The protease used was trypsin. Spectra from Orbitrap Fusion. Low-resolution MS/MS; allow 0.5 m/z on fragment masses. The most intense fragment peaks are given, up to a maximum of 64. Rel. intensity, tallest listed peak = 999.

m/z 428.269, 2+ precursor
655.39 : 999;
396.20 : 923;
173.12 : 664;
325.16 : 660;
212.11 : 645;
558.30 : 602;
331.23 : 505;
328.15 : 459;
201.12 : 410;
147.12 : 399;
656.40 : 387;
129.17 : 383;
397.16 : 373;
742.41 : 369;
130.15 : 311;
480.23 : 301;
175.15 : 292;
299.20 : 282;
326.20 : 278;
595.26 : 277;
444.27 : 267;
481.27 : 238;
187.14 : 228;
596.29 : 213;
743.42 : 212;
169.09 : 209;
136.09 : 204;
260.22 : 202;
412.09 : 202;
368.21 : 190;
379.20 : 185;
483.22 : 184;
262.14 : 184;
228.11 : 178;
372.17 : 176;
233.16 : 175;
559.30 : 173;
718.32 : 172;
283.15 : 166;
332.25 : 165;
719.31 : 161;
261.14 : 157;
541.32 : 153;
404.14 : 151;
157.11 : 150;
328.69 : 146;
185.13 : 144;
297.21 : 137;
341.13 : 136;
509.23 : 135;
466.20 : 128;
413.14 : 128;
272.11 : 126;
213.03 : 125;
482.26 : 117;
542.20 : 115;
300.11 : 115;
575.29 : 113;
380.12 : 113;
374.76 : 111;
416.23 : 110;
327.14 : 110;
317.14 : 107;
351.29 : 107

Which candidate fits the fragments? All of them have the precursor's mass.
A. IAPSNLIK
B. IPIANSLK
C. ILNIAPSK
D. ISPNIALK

Candidate D: ISPNIALK. Matched b and y ions per candidate: 7 for A, 6 for B, 6 for C and 12 for D.

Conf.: 99%
Annotation:
| m/z | ion |
|---|---|
| 129.17 | y1-H2O |
| 147.12 | y1 |
| 173.12 | a2 |
| 201.12 | b2 |
| 260.22 | y2 |
| 328.15 | y6^2+ |
| 331.23 | y3 |
| 444.27 | y4 |
| 541.32 | y5-NH3 |
| 558.30 | y5 |
| 559.30 | y5 M+1 |
| 655.39 | y6 |
| 656.40 | y6 M+1 |
| 742.41 | y7 |
| 743.42 | y7 M+1 |